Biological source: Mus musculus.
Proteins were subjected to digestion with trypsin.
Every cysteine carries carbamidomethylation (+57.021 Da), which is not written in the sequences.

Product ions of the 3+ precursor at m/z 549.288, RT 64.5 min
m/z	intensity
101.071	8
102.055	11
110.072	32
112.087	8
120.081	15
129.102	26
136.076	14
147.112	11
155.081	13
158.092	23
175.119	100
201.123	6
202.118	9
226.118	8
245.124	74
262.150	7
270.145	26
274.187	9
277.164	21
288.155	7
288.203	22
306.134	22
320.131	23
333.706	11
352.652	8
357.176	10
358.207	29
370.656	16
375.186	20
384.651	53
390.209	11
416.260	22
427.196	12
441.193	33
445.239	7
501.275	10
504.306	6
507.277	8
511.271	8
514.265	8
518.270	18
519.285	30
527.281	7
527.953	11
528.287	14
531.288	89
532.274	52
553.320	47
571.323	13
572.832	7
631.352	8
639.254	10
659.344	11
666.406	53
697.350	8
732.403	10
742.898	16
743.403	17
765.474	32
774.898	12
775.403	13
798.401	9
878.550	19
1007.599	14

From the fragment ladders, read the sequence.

Precursor (3+) at m/z 549.288: neutral mass 1644.842 Da.

We read the y series from the C-terminus, starting from water plus a proton (19.018):
y1 175.119: +156.101 = R
y2 288.203: +113.084 = L/I
y3 416.260: +128.057 = Q
y4 553.320: +137.060 = H
y5 666.406: +113.086 = L/I
y6 765.474: +99.068 = V
y7 878.550: +113.076 = L/I
y8 1007.599: +129.049 = E
The whole peptide (MH+) lies 638.25 above the last y ion, matching a stretch that the mass alone does not identify

b series (read from the N-terminus; start 1.007, a proton):
b2 155.081: +154.074 = a mass that would fit G + P
b3 226.118: +71.037 = A
b? 639.254: +413.136 = a stretch that the mass alone does not identify

These steps get as far as [gap 154.074]A[gap 413.136]ELVLHQLR, leaving the gaps open. L = Leu or Ile.

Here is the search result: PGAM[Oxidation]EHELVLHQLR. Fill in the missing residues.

PG weighs 154.074, for the gap of 154.074.
M[Oxidation]EH weighs 413.137, for the gap of 413.136.
Calculated mass 1644.841 Da; observed 1644.842 Da.

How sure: 99%
Assignments: y1+ (175.119) | y5+ (666.406) | b7++ (384.651) | y4+ (553.320) | b8++ (441.193) | immonium H (110.072) | y6+ (765.474) | y1-NH3+ (158.092) | b6++ (320.131) | y2+ (288.203) | y3+ (416.260) | y4++ (277.164) | y7+ (878.550) | y13-CH4SO++ isotope (743.403) | y13-CH4SO++ (742.898) | y8+ (1007.599) | precursor-CH4SO+++ isotope (528.287) | b2+ (155.081) | y13++ isotope (775.403) | y13++ (774.898) | precursor-CH4SO+++ (527.953) | y5++ (333.706) | immonium E (102.055) | b6+ (639.254) | immonium R-NH3 (112.087) | immonium Q (101.071) | b3+ (226.118) | y9++ (572.832) | y8++ (504.306)